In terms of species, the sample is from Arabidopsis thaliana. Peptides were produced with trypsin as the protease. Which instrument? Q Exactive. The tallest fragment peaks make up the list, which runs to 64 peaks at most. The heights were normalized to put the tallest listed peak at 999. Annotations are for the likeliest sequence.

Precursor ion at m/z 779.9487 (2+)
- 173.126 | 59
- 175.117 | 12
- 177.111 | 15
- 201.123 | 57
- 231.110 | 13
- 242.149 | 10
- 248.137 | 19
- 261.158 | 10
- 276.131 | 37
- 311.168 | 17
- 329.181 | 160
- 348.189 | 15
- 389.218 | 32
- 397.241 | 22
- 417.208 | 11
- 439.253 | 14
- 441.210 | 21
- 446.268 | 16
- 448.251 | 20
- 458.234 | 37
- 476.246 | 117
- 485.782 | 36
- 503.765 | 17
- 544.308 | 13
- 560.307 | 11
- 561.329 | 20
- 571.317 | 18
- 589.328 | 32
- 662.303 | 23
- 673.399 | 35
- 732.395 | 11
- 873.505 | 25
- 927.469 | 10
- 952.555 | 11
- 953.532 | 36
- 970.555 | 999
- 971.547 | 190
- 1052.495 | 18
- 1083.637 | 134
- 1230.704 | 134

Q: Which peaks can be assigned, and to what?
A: 175.117 (y1 +R), 446.268 (y4 +ASL), 560.307 (y5 +N), 673.399 (y6 +I), 873.505 (y8 +SI), 970.555 (y9 +P), 485.782 (y9++), 1083.637 (y10 +L), 1230.704 (y11 +F), 201.123 (b2 +SL), 329.181 (b3 +Q), 476.246 (b4 +F), 589.328 (b5 +L), 952.555 (y9-H2O), 953.532 (y9-NH3), 311.168 (b3-H2O), 458.234 (b4-H2O), 571.317 (b5-H2O), 173.126 (a2), 448.251 (a4), 561.329 (a5), 242.149 (int. LQ), 248.137 (int. QF-CO), 261.158 (int. FL), 276.131 (int. QF)

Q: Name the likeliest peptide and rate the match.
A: SLQFLPSIINASLR (high)

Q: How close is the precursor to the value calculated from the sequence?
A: The theoretical m/z is 779.9512, which gives an error of -3.2 ppm.

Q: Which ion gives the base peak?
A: For m/z 970.555, the assignment is y9: the last 9 residues (PSIINASLR), charge 1+.

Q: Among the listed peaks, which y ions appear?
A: y1, y4, y5, y6, y8, y9, y10 and y11.